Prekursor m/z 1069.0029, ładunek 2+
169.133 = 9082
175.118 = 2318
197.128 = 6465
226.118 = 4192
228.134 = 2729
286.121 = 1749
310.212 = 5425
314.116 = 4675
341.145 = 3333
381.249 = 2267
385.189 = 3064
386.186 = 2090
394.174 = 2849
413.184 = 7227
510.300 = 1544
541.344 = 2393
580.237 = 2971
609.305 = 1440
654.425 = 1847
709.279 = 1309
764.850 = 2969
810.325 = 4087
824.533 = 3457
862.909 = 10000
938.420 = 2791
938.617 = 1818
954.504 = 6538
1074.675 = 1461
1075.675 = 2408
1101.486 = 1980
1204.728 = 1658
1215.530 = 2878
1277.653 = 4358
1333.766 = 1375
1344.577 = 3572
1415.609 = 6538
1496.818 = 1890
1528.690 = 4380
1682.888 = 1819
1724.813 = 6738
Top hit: C(pyrocam)GLVPVLAENYKTEGESC(cam)K
Estimated probability: 70%
Other possibilities: something unlisted 30%
Matched peaks: 169.13 is VP-CO internal | 197.13 is VP internal | 286.12 is a3 | 310.21 is LVP internal | 314.12 is b3 | 381.25 is PVLA internal | 385.19 is a4 | 394.17 is y3 | 413.18 is b4 | 580.24 is y5 | 609.31 is b6 | 709.28 is y6 | 764.85 is y13²⁺ | 810.33 is y7 | 862.91 is y15²⁺ | 938.42 is y8 | 1101.49 is y9 | 1215.53 is y10 | 1344.58 is y11 | 1415.61 is y12 | 1528.69 is y13 | 1724.81 is y15

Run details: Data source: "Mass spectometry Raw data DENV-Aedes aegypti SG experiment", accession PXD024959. Species listed for the study: Aedes aegypti and Dengue virus. Digested with trypsin.